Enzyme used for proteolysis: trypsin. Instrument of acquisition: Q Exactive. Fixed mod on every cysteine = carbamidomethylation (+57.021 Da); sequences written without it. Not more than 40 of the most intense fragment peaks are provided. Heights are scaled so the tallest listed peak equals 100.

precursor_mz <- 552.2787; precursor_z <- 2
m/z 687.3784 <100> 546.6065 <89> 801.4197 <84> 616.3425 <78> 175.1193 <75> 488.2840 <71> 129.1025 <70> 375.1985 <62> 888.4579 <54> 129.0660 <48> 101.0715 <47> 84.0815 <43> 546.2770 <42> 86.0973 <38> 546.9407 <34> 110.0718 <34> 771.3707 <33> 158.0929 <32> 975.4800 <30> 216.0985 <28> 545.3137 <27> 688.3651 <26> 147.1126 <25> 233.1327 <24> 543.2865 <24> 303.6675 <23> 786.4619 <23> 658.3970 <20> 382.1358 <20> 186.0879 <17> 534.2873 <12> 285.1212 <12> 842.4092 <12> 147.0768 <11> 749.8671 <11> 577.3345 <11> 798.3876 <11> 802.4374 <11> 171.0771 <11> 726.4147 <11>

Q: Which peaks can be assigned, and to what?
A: y1 = 175.1193, y3 = 375.1985, y4 = 488.2840, y5 = 616.3425, y6 = 687.3784, y7 = 801.4197, y8 = 888.4579, y9 = 975.4800, b2 = 129.0660, b3 = 216.0985, y1-NH3 = 158.0929, b4-H2O = 285.1212, a2 = 101.0715, int NA = 186.0879, imm. L/I = 86.0973

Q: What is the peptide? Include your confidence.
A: GASSNAQLAER
Estimated probability: 99%
Runners-up: none

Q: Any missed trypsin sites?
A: None present.

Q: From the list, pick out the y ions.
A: y1, y3, y4, y5, y6, y7, y8 and y9.

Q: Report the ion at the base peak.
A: The ion observed at m/z 687.3784 is y6. It represents the last 6 residues (AQLAER), charge 1+.